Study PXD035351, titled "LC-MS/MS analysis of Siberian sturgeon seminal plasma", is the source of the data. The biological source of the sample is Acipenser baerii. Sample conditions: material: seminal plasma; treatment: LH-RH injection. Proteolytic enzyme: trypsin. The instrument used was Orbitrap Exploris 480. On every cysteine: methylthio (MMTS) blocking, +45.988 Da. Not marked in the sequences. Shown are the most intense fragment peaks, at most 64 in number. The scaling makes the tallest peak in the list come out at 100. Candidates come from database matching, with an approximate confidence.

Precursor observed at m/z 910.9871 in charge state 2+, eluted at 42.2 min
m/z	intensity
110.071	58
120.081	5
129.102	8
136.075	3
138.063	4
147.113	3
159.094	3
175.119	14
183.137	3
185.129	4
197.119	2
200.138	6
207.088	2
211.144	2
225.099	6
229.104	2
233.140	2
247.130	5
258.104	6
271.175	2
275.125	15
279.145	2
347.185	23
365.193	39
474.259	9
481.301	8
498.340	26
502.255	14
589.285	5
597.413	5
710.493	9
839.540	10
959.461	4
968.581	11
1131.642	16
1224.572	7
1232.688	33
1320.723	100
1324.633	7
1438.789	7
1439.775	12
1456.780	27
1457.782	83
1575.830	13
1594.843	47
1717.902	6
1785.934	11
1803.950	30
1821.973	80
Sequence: NLHHSTYEELVPLIR 0.99
Mods: none
Chemical formula: C82H129N23O24
Calculated monoisotopic mass: 1819.9581 Da
Precursor error: +0.9 ppm
Cleavages seen: 10 of 14
Measured neutral mass: 1819.960 Da
Termini: one end was not made by the enzyme
Order not shown by the fragments: N1-H3, P12-I14
Peak annotations:
110.071	58	immonium H
120.081	5	none
129.102	8	none
136.075	3	immonium Y
138.063	4	none
147.113	3	none
159.094	3	none
175.119	14	y_1
183.137	3	none
185.129	4	none
197.119	2	none
200.138	6	a_2
207.088	2	int(HS-H2O)
211.144	2	int(PL)
225.099	6	int(HS)
229.104	2	none
233.140	2	none
247.130	5	int(HH-CO)
258.104	6	none
271.175	2	y_2-NH3
275.125	15	int(HH)
279.145	2	none
347.185	23	b_3-H2O
365.193	39	b_3
474.259	9	a_4
481.301	8	none
498.340	26	y_4
502.255	14	b_4
589.285	5	b_5
597.413	5	y_5
710.493	9	y_6
839.540	10	y_7
959.461	4	none
968.581	11	y_8
1131.642	16	y_9
1224.572	7	b_10
1232.688	33	y_10
1320.723	100	none
1324.633	7	none
1438.789	7	none
1439.775	12	none
1456.780	27	y_12
1457.782	83	none
1575.830	13	y_13-H2O
1594.843	47	none
1717.902	6	none
1785.934	11	none
1803.950	30	none
1821.973	80	none